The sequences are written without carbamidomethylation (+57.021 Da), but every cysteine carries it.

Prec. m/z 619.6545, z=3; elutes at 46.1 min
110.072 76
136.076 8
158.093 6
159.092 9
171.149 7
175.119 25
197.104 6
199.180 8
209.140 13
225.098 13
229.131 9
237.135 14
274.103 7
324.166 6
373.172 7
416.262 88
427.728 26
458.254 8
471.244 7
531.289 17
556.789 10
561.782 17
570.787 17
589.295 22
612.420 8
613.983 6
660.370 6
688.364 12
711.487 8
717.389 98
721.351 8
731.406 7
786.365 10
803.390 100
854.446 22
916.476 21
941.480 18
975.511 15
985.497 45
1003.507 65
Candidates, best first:
  RLGMMVDLSHVSDAVAR	99%
PTMs: none
Precursor error: +1.1 ppm
From protein: Dipeptidase 2 (DPEP2, Q9H4A9)
Protein positions: 252-268
Neutral mass: 1855.942 Da
Order taken from the database: R1-M4, V11-S12, A14-A16
Ions assigned: {"110.072": "imm(H)", "158.093": "y1-NH3", "175.119": "y1", "197.104": "SH-CO internal", "209.140": "HV-CO internal", "225.098": "SH internal", "229.131": "y2-NH3", "237.135": "HV internal", "274.103": "SDA internal", "324.166": "SHV internal", "373.172": "VSDA internal", "416.262": "y4", "427.728": "y8 2+", "458.254": "b4", "471.244": "y9 2+", "531.289": "y5", "561.782": "b10-H2O 2+", "570.787": "b10 2+", "589.295": "b5", "613.983": "precursor-NH3 3+", "660.370": "a6", "688.364": "b6", "717.389": "y7", "721.351": "b13 2+", "786.365": "b7-NH3", "803.390": "b7", "854.446": "y8", "916.476": "b8", "941.480": "y9", "975.511": "a9", "985.497": "b9-H2O", "1003.507": "b9"}

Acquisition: The material is from Homo sapiens. The peptide ions were fragmented by HCD.